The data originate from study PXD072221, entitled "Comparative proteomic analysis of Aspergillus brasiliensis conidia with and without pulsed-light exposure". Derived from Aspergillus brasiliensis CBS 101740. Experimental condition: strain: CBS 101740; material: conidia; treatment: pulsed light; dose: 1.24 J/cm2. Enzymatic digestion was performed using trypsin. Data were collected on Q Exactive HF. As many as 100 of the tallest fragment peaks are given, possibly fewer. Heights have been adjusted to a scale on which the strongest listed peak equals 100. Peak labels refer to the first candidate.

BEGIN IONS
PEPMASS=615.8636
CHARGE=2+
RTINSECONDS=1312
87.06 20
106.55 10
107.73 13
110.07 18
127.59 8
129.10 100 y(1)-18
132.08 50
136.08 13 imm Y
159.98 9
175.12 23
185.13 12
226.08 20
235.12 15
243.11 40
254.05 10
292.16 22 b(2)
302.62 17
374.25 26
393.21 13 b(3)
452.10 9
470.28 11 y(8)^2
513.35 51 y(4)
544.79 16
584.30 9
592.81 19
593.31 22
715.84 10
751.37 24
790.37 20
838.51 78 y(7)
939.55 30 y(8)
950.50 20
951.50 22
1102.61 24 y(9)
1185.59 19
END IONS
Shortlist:
1. KYTPLDLRPK (prob. 90%)
Modifications: none
Molecular formula: C57H95N15O15
Calculated monoisotopic mass: 1229.7132 Da
Mass error: -0.5 ppm
Share of listed intensity explained: 42%
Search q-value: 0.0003
Protein: 60S ribosomal protein L35 (ASPBRDRAFT_29073, A0A1L9UQG0)
Location: 98-107
Observed mass: 1229.713 Da
Order not fixed by the main ion series: P4-D6, L7-K10